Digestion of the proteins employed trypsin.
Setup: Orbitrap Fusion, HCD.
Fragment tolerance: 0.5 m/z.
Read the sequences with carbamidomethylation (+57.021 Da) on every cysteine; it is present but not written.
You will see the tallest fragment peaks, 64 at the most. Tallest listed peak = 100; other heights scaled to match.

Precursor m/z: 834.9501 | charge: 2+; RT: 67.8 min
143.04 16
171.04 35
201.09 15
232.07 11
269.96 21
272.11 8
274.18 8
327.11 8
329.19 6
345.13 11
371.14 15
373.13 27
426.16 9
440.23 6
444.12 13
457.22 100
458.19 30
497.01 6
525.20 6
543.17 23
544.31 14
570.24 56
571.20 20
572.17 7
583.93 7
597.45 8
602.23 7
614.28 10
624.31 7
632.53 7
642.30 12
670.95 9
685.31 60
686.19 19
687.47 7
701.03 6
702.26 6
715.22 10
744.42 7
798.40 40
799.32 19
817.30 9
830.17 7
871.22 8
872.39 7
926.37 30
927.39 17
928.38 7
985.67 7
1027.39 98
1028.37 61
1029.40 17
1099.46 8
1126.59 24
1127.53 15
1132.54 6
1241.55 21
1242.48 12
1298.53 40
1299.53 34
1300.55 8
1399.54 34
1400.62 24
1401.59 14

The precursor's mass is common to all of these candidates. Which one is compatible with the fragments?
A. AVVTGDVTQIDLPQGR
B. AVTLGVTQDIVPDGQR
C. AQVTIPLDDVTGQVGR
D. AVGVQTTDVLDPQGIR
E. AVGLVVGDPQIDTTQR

A, sequence AVVTGDVTQIDLPQGR.

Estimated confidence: very high
Ions assigned: 457.22 y4 | 1027.39 y9 | 1028.37 y9 iso1 | 685.31 y6 | 570.24 y5 | 798.40 y7 | 1298.53 y12 | 171.04 b2 | 1299.53 y12 iso1 | 1399.54 y13 | 926.37 y8 | 458.19 y4 iso1 | 1126.59 y10 | 1400.62 y13 iso1 | 543.17 b6 | 1241.55 y11 | 269.96 b3 | 571.20 y5 iso1 | 799.32 y7 iso1 | 686.19 y6 iso1 | 927.39 y8 iso1 | 143.04 a2 | 371.14 b4 | 1127.53 y10 iso1 | 1242.48 y11 iso1 | 642.30 b7 | 232.07 y2 | 614.28 a7 | 1099.46 b11 | 871.22 b9 | 624.31 b7-H2O | 440.23 y4-NH3 | 525.20 b6-H2O